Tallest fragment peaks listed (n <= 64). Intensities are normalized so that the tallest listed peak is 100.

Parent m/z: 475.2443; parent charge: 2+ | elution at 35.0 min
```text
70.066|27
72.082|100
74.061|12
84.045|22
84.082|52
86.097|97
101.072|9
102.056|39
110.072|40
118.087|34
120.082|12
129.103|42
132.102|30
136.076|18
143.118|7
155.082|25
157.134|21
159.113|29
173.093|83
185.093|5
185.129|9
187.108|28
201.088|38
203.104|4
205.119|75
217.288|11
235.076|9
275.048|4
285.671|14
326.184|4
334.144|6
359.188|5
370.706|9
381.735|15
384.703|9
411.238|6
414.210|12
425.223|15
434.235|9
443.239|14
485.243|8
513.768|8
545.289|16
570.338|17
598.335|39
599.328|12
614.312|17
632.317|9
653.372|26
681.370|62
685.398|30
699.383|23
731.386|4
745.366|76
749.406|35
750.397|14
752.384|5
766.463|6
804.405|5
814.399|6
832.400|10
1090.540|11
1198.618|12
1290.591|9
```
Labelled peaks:
118.09 y1 +V
205.12 y2 +S
749.41 y7
201.09 b2 +AE
414.21 b4 +GR
485.24 b5 +A
598.34 b6 +L
745.37 b7 +M[Oxidation]
832.40 b8 +S
187.11 y2-H2O
334.14 y3-H2O
685.40 y7-CH4SO
731.39 y7-H2O
681.37 b7-CH4SO
814.40 b8-H2O
173.09 a2
570.34 a6
804.41 a8
157.13 internal AL-CO
185.13 internal AL
235.08 internal M[Oxidation]S
72.08 imm. V
84.05 imm. E-H2O
86.10 imm. L/I
102.06 imm. E
Ranked matches:
- AEGRALM[Oxidation]SV (99%)
Formula: C38H68N12O14S | Precursor error: +4.4 ppm | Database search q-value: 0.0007 | Protein: Probable ATP-dependent RNA helicase DDX41 (DDX41, Q9UJV9) | Residues whose order the peaks leave open: A1-E2, G3-R4

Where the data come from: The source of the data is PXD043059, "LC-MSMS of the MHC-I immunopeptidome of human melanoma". The sample originates from Homo sapiens. Sample details: extract: MHC class I immunoprecipitated peptides. No protease step here; the peptides were measured undigested. Note that the instrument was orbitrap.